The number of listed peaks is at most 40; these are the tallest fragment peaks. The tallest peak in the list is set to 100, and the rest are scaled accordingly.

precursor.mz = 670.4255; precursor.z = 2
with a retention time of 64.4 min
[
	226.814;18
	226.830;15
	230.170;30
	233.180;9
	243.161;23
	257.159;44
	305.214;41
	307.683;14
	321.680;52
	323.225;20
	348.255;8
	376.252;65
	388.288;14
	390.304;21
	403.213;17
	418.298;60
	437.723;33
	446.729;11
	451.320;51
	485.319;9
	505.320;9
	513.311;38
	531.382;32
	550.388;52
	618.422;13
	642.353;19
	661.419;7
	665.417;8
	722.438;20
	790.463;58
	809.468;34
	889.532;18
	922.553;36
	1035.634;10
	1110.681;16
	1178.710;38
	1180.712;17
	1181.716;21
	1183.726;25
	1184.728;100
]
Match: [+304.2071]-LLSGDVK[+304.2071]
Estimated confidence: moderate
Alternatives: [+304.2071]-LISGDVK[+304.2071] (very low)
The I/L forms fit the peaks equally well.
Measured neutral mass: 1338.836 Da
Fragment assignments for the first candidate: {"tag ion": 305.214, "a1": 390.304, "b1": 418.298, "y1": 451.320, "b2": 531.382, "y2": 550.388, "prec-H2O 2+": 661.419, "y3": 665.417, "y4": 722.438, "b5": 790.463, "y5": 809.468, "b6": 889.532, "y6": 922.553}

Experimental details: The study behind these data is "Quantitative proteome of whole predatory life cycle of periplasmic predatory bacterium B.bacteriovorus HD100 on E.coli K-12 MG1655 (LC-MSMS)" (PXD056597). The sample was taken from Bdellovibrio bacteriovorus HD100. Recorded for this sample: strain: HD100 and K-12 MG1655; material: cell pellet; genotype: wild type; medium: Ca/HEPES buffer. Cleaved with trypsin. Tandem mass spectra were obtained on Orbitrap Fusion Lumos.